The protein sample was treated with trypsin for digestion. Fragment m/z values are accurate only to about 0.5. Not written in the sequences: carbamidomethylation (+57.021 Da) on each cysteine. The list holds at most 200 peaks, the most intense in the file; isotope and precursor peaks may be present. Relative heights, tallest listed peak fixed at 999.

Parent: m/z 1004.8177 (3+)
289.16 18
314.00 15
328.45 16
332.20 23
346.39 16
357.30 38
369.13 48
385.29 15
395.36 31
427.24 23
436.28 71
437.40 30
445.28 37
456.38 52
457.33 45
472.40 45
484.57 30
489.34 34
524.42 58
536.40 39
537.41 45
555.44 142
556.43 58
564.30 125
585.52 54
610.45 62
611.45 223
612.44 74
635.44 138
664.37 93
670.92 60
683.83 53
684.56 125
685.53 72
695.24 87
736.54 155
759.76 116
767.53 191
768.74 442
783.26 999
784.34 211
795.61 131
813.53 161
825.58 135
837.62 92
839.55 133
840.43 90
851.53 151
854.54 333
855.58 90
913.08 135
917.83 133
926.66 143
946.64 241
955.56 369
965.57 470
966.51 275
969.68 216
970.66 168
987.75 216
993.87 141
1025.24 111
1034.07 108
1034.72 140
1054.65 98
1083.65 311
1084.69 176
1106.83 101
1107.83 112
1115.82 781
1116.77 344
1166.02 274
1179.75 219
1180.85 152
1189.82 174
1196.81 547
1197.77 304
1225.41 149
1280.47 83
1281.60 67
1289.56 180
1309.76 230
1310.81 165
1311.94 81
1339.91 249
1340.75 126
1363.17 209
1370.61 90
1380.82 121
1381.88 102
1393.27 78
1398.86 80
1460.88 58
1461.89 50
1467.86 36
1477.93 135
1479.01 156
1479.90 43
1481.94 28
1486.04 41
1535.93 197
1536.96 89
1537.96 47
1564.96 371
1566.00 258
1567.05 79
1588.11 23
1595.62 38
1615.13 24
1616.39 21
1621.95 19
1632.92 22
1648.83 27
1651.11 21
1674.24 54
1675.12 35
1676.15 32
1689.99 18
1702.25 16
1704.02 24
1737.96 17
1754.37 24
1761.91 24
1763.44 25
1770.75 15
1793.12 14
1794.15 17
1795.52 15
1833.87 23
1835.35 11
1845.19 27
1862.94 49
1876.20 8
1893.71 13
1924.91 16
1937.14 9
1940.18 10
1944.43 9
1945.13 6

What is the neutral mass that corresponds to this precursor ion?
3011.431 Da, obtained as 3 × (m/z − 1.00728).

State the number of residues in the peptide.
Length: 26 residues.

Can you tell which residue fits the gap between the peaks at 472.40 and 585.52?
The step is 113.12; leucine or isoleucine (L/I) has residue mass 113.08 and matches it.

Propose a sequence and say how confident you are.
DIKDLVVYENSSNPVCTLNDTAQFNR
Certainty: 0.99

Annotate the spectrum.
436.28 -> y3, 564.30 -> y4, 635.44 -> y5, 736.54 -> y6, 851.53 -> y7, 965.57 -> y8, 1179.75 -> y10, 1339.91 -> y11, 1535.93 -> y13, 768.74 -> y13++, 825.58 -> y14++, 969.68 -> y17++, 1034.07 -> y18++, 1115.82 -> y19++, 357.30 -> b3, 472.40 -> b4, 585.52 -> b5, 684.56 -> b6, 946.64 -> b8, 1477.93 -> b13, 837.62 -> b15++, 1833.87 -> b16, 917.83 -> b16++, 1225.41 -> b22++, 1289.56 -> b23++, 1632.92 -> y14-NH3, 1106.83 -> y19-H2O++, 1460.88 -> b13-NH3, 1280.47 -> b23-H2O++, 1189.82 -> b10 or b21++, 685.53 -> b6 isotope, 966.51 -> y8 isotope, 1180.85 -> y10 isotope, 1340.75 -> y11 isotope, 1461.89 -> b13-NH3 isotope, 1479.01 -> b13 isotope, 1536.96 -> y13 isotope

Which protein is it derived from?
NF-kappa-B-repressing factor (NKRF, O15226, Homo sapiens), residues 438 to 463; number of other genes with the same peptide: 1.